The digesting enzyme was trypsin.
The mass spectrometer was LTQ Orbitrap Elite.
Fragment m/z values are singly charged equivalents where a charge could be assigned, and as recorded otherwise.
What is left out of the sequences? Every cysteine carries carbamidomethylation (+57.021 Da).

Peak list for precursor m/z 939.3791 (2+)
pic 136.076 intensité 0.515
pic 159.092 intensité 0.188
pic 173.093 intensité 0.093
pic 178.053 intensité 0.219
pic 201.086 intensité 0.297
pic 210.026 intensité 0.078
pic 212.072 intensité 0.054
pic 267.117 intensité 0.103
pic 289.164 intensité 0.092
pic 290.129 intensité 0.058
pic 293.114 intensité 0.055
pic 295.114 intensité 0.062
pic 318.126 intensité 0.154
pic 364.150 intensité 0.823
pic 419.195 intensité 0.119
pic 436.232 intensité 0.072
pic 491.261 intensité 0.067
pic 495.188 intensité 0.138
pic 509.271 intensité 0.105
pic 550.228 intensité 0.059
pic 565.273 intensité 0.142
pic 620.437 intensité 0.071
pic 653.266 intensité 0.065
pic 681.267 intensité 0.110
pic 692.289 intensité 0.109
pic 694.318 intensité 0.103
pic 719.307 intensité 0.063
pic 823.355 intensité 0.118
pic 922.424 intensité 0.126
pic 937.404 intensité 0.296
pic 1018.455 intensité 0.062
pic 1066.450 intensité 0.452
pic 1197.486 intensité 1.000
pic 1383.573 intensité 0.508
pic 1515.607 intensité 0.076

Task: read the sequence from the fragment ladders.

The neutral mass of the precursor (m/z 939.3791, 2+) is 1876.744 Da.

Start at 19.018 (water plus a proton) and follow the y series from the C-terminus:
y2 289.164: +270.146 = possibly N + R
y3 436.232: +147.068 = F
y4 565.273: +129.041 = E
y5 694.318: +129.045 = E
y6 823.355: +129.037 = E
y7 937.404: +114.049 = N
y8 1066.450: +129.046 = E
y9 1197.486: +131.036 = M
y10 1383.573: +186.087 = W
Final y -> MH+: 494.18 = an unresolved gap

b ions in order from the N-terminus, measured from a proton (1.007):
b2 201.086: +200.079 = possibly A + E
b3 364.150: +163.064 = Y
b4 495.188: +131.038 = M
b5 681.267: +186.079 = W

Partial sequence: [200.079]YMWMENEEEF[270.146].

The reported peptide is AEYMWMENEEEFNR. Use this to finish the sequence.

- AE: calculated 200.080, observed 200.079
- NR: calculated 270.144, observed 270.146
The whole peptide comes to 1876.740 Da, against 1876.744 measured.

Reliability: very strong
Identified fragments:
- y2, 289.164
- y3, 436.232
- y4, 565.273
- y5, 694.318
- y6, 823.355
- y7, 937.404
- y8, 1066.450
- y9, 1197.486
- y10, 1383.573
- y10^2, 692.289
- b2, 201.086
- b3, 364.150
- b4, 495.188
- b5, 681.267
- a2, 173.093
- int. YM-CO, 267.117
- int. EY, 293.114
- int. YM, 295.114
- int. MW, 318.126
- imm Y, 136.076
- imm W, 159.092